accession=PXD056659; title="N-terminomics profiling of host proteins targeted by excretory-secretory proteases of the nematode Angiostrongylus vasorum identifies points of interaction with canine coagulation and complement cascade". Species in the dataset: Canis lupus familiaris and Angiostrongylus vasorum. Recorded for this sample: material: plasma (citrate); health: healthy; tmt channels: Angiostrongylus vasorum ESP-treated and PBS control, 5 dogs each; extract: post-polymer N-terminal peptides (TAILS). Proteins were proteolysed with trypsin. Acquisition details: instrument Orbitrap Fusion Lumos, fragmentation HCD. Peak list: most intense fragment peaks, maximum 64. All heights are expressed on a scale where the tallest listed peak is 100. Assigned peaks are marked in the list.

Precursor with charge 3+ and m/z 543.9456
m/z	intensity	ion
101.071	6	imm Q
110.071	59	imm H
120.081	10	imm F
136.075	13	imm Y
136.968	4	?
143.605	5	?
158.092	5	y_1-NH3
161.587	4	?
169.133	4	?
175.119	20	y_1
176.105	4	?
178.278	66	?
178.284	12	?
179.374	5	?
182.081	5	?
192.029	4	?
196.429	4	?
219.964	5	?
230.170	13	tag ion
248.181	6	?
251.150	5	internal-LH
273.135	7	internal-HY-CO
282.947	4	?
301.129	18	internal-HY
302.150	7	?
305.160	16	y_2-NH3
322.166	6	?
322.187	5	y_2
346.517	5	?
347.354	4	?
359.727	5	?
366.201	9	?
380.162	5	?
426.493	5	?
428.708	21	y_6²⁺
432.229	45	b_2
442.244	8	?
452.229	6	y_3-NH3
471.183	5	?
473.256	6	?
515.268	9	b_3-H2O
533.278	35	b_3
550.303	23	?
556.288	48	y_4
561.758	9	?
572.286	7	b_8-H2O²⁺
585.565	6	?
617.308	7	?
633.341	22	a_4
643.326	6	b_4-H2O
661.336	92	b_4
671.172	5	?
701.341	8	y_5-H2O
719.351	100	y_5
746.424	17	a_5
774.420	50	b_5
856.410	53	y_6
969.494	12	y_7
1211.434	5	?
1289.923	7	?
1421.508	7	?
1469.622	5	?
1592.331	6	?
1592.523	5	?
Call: [TMT6plex]-SDTQLHYSFFR
Match confidence: confident, 99%
Molecular formula: C72[13C]4H109N18[15N]O21
Monoisotopic mass: 1628.8150 Da
Mass error: -0.0 ppm
Explained intensity: 72%
Order taken from the database: S1-D2, S8-F9